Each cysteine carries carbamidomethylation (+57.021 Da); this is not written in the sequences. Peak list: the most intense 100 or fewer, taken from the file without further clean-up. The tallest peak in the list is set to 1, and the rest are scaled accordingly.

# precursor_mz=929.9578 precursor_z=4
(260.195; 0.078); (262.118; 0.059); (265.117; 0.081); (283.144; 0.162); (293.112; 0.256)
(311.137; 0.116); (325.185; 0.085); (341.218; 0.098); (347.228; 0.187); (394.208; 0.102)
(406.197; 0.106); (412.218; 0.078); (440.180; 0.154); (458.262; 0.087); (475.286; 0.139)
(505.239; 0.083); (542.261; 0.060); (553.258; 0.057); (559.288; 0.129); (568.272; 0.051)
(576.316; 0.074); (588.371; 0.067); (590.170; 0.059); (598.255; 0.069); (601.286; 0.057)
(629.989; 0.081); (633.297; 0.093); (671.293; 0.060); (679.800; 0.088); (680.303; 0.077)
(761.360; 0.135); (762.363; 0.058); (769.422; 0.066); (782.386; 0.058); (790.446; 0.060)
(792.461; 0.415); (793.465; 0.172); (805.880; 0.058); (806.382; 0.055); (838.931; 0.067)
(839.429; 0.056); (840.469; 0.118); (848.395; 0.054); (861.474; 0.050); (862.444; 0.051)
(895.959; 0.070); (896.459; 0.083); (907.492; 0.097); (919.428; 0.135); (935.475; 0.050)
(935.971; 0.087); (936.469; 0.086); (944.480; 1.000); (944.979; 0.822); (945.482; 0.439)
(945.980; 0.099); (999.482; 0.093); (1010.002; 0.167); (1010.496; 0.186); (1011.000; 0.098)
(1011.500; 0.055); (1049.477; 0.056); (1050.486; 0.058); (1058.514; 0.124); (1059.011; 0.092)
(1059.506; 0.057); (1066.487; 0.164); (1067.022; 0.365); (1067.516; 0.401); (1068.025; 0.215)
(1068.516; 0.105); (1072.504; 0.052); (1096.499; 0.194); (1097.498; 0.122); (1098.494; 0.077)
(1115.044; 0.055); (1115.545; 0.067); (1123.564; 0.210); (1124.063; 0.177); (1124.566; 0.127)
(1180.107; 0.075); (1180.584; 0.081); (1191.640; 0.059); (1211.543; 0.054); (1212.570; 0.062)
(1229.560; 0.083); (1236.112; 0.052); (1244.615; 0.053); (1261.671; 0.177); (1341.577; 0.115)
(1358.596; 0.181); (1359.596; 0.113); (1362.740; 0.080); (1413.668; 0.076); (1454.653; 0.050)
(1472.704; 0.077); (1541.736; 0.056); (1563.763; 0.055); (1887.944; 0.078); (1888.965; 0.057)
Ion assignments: 944.480 -> y16^2; 944.979 -> y16^2+i; 945.482 -> y16^2+2i; 792.461 -> y7; 1067.516 -> y18^2+i; 1067.022 -> y18^2; 293.112 -> int(YE); 1068.025 -> y18^2+2i; 1123.564 -> y19^2; 347.228 -> y3; 1010.496 -> y17^2+i; 1358.596 -> b11; 1124.063 -> y19^2+i; 793.465 -> y7+i; 1010.002 -> y17^2; 1066.487 -> b9; 283.144 -> int(FY-28); 440.180 -> int(FYE); 475.286 -> y4; 761.360 -> b6; 919.428 -> b8; 1124.566 -> y19^2+2i; 1058.514 -> y18-17^2; 311.137 -> int(FY); 1341.577 -> b11-17; 1359.596 -> b11+i; 406.197 -> int(YEI); 945.980 -> y16^2+3i; 1011.000 -> y17^2+2i; 341.218 -> int(ILN); 907.492 -> y8; 633.297 -> b5; 1059.011 -> y18-17^2+i; 679.800 -> b11^2; 458.262 -> y4-17; 935.971 -> y16-17^2; 936.469 -> y16-17^2+i; 325.185 -> int(PNL); 1229.560 -> b10; 896.459 -> y15^2+i; 505.239 -> b4; 265.117 -> int(YE-28); 629.989 -> y16^3; 1887.944 -> y16; 260.195 -> y2; 680.303 -> b11^2+i; 1180.107 -> y20^2; 895.959 -> y15^2; 838.931 -> y14^2; 588.371 -> y5; 1115.545 -> y19-17^2+i; 671.293 -> b11-17^2; 1191.640 -> y10; 262.118 -> b2; 782.386 -> y13^2; 1050.486 -> b9-17+i; 762.363 -> b6+i; 1059.506 -> y18-17^2+2i; 1049.477 -> b9-17; 839.429 -> y14^2+i; 1563.763 -> y13; 1115.044 -> y19-17^2; 1011.500 -> y17^2+3i; 1211.543 -> b10-18; 848.395 -> b7; 1244.615 -> y21^2; 1236.112 -> y21-17^2; 568.272 -> int(PNLNE); 935.475 -> y16-18^2; 1454.653 -> b12-17
Leading candidate: FNKDQQSAFYEILNMPNLNEEQRN(deam)GFIQSLK
Confidence: 0.98
Chemical formula: C164H250N44O53S
Error: +2.2 ppm
Explained intensity: 80%
Backbone bonds with an ion: 23 of 30
From protein: Immunoglobulin G-binding protein A (spa, P38507)
Position in protein: 100-130
Stretches of unproven order: F1-N2, K3-D4, N19-E21, Q22-R23, G25-F26, L30-K31

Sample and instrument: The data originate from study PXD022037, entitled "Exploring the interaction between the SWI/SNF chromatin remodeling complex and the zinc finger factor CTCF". organism=Homo sapiens. The sample: strain: WiT49; material: cell lysate immunoprecipitate; genotype: CTCF overexpression; treatment: anti-CTCF immunoprecipitation; lysate pretreatment: none. The enzyme used for digestion was trypsin. Mass spectrometer Q Exactive HF, fragmentation HCD.